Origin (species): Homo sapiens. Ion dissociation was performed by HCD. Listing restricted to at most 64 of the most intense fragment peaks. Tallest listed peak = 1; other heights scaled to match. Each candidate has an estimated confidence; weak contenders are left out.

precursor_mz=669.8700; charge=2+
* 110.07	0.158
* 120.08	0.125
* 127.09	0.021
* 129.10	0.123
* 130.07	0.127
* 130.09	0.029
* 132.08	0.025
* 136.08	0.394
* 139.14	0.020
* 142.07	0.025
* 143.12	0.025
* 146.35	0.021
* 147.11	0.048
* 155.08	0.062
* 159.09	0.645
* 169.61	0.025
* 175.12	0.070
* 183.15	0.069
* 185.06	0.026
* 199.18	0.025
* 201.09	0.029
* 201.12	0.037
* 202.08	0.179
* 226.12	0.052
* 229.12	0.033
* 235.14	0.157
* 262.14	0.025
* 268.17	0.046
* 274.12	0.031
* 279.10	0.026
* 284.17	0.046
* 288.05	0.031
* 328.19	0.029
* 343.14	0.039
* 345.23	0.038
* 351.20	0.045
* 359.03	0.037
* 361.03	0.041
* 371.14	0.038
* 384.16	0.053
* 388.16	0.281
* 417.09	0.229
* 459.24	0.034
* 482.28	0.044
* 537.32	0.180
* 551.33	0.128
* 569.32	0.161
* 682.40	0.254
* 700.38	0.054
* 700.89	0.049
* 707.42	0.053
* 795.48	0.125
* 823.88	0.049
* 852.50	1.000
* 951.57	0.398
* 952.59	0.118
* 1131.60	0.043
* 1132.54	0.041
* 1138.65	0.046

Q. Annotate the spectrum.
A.
175.12 y1 +R
345.23 y3 +GL
482.28 y4 +H
569.32 y5 +S
682.40 y6 +L
795.48 y7 +I
852.50 y8 +G
951.57 y9 +V
202.08 b2 +SN
388.16 b3 +W
185.06 b2-NH3
371.14 b3-NH3
201.12 internal LS
110.07 H immonium
159.09 W immonium

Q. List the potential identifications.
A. SNWVGILSHGLR
Probability correct: 0.99

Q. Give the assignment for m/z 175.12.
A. You are looking at y1 at m/z 175.12, which corresponds to the last residue (R), charge 1+.

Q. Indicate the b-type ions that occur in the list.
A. b2 and b3.

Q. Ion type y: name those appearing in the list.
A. y1, y3, y4, y5, y6, y7, y8 and y9.

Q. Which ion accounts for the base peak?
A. m/z 852.50 corresponds to y8, i.e. the last 8 residues (GILSHGLR), charge 1+.